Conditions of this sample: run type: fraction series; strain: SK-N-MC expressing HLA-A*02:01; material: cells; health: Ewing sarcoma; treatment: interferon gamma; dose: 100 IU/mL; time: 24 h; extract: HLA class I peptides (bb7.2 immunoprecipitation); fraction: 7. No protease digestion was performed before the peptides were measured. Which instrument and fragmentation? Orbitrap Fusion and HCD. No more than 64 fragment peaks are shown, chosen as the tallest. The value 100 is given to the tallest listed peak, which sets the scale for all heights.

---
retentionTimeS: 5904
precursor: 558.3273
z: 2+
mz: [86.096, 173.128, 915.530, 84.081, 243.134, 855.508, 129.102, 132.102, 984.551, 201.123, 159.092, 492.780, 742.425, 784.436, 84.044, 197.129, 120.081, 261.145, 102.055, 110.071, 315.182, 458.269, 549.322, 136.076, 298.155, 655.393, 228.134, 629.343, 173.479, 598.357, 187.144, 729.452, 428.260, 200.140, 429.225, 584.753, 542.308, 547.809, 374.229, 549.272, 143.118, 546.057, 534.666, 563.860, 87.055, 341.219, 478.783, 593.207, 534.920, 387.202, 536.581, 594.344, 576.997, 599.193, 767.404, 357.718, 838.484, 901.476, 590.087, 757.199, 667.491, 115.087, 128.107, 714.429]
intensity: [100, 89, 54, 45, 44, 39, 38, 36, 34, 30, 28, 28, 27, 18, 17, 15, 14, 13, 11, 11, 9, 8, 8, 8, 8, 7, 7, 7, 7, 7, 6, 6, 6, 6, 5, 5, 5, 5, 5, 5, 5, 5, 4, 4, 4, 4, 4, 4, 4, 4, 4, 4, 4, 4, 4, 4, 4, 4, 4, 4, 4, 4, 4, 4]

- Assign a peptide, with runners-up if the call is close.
  SIWKNLLEL, probability 98%

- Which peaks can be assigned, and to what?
  84.044 immonium E-H2O
84.081 immonium K-NH3
86.096 immonium L/I
87.055 immonium N
102.055 immonium E
132.102 y1
159.092 immonium W
173.128 a2
200.140 int(NL-CO)
201.123 b2
228.134 int(NL)
243.134 y2-H2O
261.145 y2
315.182 int(WK)
341.219 int(NLL)
374.229 y3
387.202 b3
428.260 b7 2+
429.225 int(WKN)
458.269 y7 2+
492.780 b8 2+
542.308 int(IWKN)
549.322 precursor-H2O 2+
629.343 b5
714.429 a6
729.452 y6
742.425 b6
838.484 b7-NH3
855.508 b7
915.530 y7
984.551 b8

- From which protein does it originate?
  U6 snRNA (guanine-N(2))-methyltransferase THUMPD2 (THUMPD2, Q9BTF0), residues 110 to 118.

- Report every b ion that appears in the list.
  b2, b3, b5, b6, b7 and b8.